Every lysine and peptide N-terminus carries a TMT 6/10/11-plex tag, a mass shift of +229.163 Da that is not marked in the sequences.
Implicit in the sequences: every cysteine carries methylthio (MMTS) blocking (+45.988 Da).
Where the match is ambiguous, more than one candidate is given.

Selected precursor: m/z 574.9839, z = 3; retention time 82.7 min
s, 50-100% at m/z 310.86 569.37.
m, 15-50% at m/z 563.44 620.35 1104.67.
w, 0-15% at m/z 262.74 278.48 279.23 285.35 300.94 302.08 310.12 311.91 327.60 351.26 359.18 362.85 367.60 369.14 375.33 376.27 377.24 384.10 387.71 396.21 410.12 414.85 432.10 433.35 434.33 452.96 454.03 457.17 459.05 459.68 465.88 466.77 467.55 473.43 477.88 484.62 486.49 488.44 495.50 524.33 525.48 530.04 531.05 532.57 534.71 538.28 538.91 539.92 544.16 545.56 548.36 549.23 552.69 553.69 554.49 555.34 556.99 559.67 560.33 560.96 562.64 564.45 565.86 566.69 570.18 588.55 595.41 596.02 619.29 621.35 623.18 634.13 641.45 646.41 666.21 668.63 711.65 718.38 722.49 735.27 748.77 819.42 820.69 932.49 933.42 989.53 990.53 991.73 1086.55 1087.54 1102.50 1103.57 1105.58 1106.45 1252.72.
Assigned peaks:
| m/z | ion |
|---|---|
| 310.86 | y3++ |
| 376.27 | y1 |
| 377.24 | y1 isotope |
| 396.21 | y5++ |
| 466.77 | b6++ |
| 495.50 | b7++ |
| 555.34 | b3 |
| 569.37 | p-H2O+++ |
| 620.35 | y3 |
| 621.35 | y3 isotope |
| 819.42 | b5 |
| 932.49 | b6 |
| 933.42 | b6 isotope |
| 989.53 | b7 |
| 1086.55 | b8-NH3 |
| 1103.57 | b8 |
Sequences that fit:
#1 LLVCDLGNPM(ox)K (more likely than not)
#2 VVLCELGNPM(ox)K (less likely)
Another sequence also explains some of the peaks.

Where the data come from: Sample source (organism): Homo sapiens. Enzyme: trypsin. Instrument used: Orbitrap Fusion. Fragmentation used: CID. MS2 resolution: low (0.5 m/z tolerance).